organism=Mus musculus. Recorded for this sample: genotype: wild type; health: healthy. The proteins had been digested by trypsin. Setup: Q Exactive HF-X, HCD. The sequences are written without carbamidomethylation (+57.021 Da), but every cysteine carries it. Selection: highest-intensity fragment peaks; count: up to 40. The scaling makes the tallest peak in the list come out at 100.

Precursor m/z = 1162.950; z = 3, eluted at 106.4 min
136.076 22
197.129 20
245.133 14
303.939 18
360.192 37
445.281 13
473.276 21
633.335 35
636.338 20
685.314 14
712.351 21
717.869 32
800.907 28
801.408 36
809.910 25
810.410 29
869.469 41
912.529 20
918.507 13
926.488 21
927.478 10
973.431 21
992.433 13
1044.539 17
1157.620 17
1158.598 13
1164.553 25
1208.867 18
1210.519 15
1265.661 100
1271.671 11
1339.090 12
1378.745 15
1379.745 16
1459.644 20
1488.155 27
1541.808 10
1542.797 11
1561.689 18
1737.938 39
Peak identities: 712.351 is y7; 926.488 is y9 +TI; 1265.661 is y12 +PEI; 633.335 is y12^2; 1378.745 is y13 +L; 1541.808 is y14 +Y; 1737.938 is y16 +PV; 869.469 is y16^2; 245.133 is b2 +ML; 1044.539 is b9; 1157.620 is b10 +L; 1271.671 is b11 +N; 636.338 is b11^2; 717.869 is b12^2 +Y; 809.910 is b14-H2O^2; 810.410 is b14-NH3^2; 1379.745 is b24-NH3^2; 197.129 is internal-PV; 360.192 is internal-PVY; 473.276 is internal-IPVY; 136.076 is Imm-Y
Best candidate: MLVQDKTEVLNYTTIPVYLPEITIGAHQGSR, 90%
Elemental formula: C156H252N40O48S
Theoretical neutral mass: 3485.8228 Da
Matched intensity: 62%
Bonds covered: 11 of 30
Protein: NADH dehydrogenase [ubiquinone] 1 alpha subcomplex subunit 10, mitochondrial (Ndufa10, Q99LC3)
Position in protein: 296-326
Precursor neutral mass: 3485.828 Da
Residues whose order the peaks leave open: M1-L2, V3-V9, T13-I15, P16-V17, P20-I22, T23-I24, G25-R31